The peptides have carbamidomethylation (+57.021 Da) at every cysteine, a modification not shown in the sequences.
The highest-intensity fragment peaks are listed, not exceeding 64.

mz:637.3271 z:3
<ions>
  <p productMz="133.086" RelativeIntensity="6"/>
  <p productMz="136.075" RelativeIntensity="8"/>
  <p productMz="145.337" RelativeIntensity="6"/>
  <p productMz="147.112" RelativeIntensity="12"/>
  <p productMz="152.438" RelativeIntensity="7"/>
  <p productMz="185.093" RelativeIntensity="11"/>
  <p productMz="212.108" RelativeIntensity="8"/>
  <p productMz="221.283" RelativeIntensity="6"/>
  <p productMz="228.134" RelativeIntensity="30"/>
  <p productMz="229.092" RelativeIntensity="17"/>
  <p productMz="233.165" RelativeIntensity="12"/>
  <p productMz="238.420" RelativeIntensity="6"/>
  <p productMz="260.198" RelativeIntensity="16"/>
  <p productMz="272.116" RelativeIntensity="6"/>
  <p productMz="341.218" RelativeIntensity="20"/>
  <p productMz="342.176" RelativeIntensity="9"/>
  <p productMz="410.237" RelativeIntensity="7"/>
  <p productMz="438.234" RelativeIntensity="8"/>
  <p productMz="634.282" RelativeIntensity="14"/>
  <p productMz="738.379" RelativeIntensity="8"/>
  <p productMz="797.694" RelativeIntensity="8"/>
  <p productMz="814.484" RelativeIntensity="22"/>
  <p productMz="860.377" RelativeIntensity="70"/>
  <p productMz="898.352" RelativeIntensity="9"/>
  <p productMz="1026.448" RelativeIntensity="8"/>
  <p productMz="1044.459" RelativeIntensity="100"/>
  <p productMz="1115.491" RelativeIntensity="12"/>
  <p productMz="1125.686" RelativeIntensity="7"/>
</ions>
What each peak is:
| m/z | ion |
|---|---|
| 147.112 | y1 |
| 185.093 | int PS |
| 228.134 | int NL |
| 229.092 | b3 |
| 341.218 | int NLL |
| 342.176 | b4 |
| 438.234 | b5-NH3 |
| 634.282 | y5 |
| 860.377 | y7 |
| 1026.448 | y9-H2O |
| 1044.459 | y9 |
| 1115.491 | y10 |
Match: GGNLLLNIAPSPEGEWDK
Probability: 90%
Runners-up: none found
Modifications: none
Calculated monoisotopic mass: 1908.9581 Da
Intensity explained: 68%
Backbone bonds with an ion: 7 of 17
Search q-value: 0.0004
Source protein: alpha-L-fucosidase (Fjoh_2040, A5FIA5)
Residues: 358-375
Observed mass: 1908.959 Da
Residues whose order the peaks leave open: G1-N3, L5-I8, P10-S11, P12-E13, G14-D17

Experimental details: The sample was prepared from Flavobacterium johnsoniae. The sample: strain: CJ1827 (streptomycin-resistant derivative of ATCC 17061); material: cell lysate; medium: Casitone Yeast Extract (CYE); extract: anti-GFP co-immunoprecipitation after DSSO cross-linking. The sample was digested using trypsin. Acquisition was done on Q Exactive Plus. Fragment peaks have been charge-reduced to 1+ wherever their charge could be determined.